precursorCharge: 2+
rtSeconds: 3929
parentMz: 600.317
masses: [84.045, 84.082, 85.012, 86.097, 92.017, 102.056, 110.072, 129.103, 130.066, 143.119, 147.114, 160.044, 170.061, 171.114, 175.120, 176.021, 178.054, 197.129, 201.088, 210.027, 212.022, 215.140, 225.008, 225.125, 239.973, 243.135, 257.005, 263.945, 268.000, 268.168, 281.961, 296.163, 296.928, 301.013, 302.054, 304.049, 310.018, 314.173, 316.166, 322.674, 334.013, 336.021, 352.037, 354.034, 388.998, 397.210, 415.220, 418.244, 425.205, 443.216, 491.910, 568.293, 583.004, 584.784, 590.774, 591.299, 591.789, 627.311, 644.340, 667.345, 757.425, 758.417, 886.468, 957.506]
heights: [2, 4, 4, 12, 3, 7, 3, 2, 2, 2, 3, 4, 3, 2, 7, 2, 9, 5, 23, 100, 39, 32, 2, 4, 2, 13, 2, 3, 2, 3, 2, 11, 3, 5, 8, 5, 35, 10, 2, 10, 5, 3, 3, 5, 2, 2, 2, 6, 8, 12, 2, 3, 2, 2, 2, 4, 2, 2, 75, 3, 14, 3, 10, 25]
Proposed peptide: EIAEIPEATAR, 99%
Backbone bonds with an ion: 6 of 10; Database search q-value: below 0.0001; Precursor neutral mass: 1198.619 Da
Fragment annotation: 84.045 is imm E-H2O, 86.097 is imm L/I, 102.056 is a(1)+, 175.120 is y(1)+, 201.088 is AE internal, 215.140 is a(2)+, 225.125 is b(2)-H2O+, 243.135 is b(2)+, 296.163 is b(3)-H2O+, 314.173 is b(3)+, 322.674 is y(6)++, 415.220 is a(4)+, 418.244 is y(4)+, 425.205 is b(4)-H2O+, 443.216 is b(4)+, 627.311 is y(6)-NH3+, 644.340 is y(6)+, 757.425 is y(7)+, 886.468 is y(8)+, 957.506 is y(9)+

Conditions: enzyme=trypsin. Instrument for these spectra: Q Exactive.